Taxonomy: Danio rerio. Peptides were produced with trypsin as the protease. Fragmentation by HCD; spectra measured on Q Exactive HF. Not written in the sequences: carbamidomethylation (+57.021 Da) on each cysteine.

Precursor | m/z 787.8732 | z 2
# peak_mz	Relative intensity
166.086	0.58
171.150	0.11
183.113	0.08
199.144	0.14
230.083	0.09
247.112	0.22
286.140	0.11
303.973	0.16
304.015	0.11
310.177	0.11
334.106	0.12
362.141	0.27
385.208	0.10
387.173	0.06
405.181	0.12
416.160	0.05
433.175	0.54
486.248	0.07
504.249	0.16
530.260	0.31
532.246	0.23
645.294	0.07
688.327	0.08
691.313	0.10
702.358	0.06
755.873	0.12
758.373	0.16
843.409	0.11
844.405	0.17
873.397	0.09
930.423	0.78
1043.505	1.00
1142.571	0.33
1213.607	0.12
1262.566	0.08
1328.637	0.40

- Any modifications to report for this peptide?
  Yes, the peptide is modified: oxidation on M2.

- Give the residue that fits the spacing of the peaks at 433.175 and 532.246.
  Observed difference: 99.071. Matching residue: valine (V). Residue mass: 99.068.

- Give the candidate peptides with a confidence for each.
  VM[Oxidation]DAVIGDIDGYYK, probability 0.99

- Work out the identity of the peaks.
  b2-CH4SO = 183.113, b2 = 247.112, internal DAV = 286.140, y2 = 310.177, internal M[Oxidation]DA = 334.106, b3 = 362.141, internal VIGD = 385.208, a4 = 405.181, b4 = 433.175, a5 = 504.249, y4 = 530.260, b5 = 532.246, y5 = 645.294, b7 = 702.358, precursor-CH4SO++ = 755.873, y6 = 758.373, y7 = 873.397, y8 = 930.423, y9 = 1043.505, y10 = 1142.571, y11 = 1213.607, y12 = 1328.637

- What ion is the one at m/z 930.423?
  You are looking at y8 at m/z 930.423, which corresponds to the last 8 residues (GDIDGYYK), charge 1+.

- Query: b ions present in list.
  b2, b3, b4, b5 and b7.

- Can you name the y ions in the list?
  y2, y4, y5, y6, y7, y8, y9, y10, y11 and y12.